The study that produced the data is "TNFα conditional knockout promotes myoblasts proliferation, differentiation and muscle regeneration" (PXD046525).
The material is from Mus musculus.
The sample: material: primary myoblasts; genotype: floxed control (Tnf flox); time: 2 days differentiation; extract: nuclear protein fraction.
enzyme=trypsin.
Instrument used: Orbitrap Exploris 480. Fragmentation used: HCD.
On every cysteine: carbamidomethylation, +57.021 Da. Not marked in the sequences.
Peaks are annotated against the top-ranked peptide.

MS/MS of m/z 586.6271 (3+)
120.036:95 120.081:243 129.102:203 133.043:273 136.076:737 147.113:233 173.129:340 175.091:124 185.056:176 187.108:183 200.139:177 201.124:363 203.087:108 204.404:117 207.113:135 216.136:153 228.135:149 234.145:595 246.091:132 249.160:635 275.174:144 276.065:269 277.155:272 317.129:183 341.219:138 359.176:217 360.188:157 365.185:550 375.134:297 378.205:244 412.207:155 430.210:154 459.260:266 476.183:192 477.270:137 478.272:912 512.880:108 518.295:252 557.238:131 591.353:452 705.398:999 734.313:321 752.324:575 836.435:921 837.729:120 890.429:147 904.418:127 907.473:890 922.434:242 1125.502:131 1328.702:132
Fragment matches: 147.11 (y1) | 234.15 (y2) | 365.19 (y3) | 478.27 (y4) | 591.35 (y5) | 705.40 (y6) | 836.44 (y7) | 907.47 (y8) | 277.16 (b2) | 378.21 (b3) | 477.27 (b4) | 752.32 (b6) | 922.43 (b8) | 129.10 (y1-H2O) | 216.14 (y2-H2O) | 360.19 (b3-H2O) | 459.26 (b4-H2O) | 734.31 (b6-H2O) | 904.42 (b8-H2O) | 249.16 (a2) | 173.13 (internal-TV-CO) | 175.09 (internal-AM-CO) | 200.14 (internal-NI-CO) | 201.12 (internal-TV) | 203.09 (internal-AM) | 228.14 (internal-NI) | 246.09 (internal-MN) | 276.07 (internal-CD) | 317.13 (internal-AMN) | 341.22 (internal-NII) | 359.18 (internal-MNI) | 375.13 (internal-VCD) | 430.21 (internal-AMNI) | 476.18 (internal-TVCD) | 133.04 (imm C(cam)) | 136.08 (imm Y)
Candidate peptides:
1. LYTVCDVAMNIIMSK - confident, 99%
Mods: only the fixed ones
Formula: C76H128N18O23S3
Calculated monoisotopic mass: 1756.8562 Da
Error: +1.9 ppm
Intensity explained: 85%
Bonds covered: 12 of 14
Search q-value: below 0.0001
Protein: Sister chromatid cohesion protein PDS5 homolog B (Pds5b, Q4VA53)
Protein positions: 1065-1079
Taxon: Mus musculus
Measured neutral mass: 1756.859 Da
Order not shown by the fragments: L1-Y2, C5-D6